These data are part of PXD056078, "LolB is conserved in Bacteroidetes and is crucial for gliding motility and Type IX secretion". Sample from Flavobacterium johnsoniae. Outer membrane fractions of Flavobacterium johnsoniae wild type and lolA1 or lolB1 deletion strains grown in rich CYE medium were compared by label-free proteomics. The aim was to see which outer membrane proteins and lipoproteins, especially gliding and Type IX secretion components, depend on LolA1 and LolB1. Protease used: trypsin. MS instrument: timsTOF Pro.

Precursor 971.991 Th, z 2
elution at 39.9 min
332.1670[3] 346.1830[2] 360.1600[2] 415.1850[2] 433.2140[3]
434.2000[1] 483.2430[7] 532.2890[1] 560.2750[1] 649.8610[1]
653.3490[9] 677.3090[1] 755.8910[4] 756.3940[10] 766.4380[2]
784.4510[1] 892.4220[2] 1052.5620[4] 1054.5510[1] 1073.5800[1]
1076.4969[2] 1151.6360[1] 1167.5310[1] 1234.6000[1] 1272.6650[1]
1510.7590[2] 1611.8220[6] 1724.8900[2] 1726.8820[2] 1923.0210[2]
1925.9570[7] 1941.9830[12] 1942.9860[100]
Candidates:
1) SMITPDFVGQTIAVHNGR - 99%
PTMs: none; Molecular formula: C84H135N25O26S; Matched intensity: 75%; Cleavages seen: 11 of 17; Protein: Small ribosomal subunit protein uS19 (rpsS, A5FMZ6); Cleavage: one end was not made by the enzyme; Order not shown by the fragments: S1-M2, P5-D6, G9-Q10, A13-V14, N16-R18
Interpreted peaks: 332.1670 = b3 | 346.1830 = y3 | 433.2140 = b4 | 483.2430 = y4 | 649.8610 = y12++ | 653.3490 = y6 | 755.8910 = y14++ | 766.4380 = y7 | 1052.5620 = y10 | 1076.4969 = b10 | 1151.6360 = y11 | 1510.7590 = y14 | 1611.8220 = y15 | 1724.8900 = y16 | 1942.9860 = precursor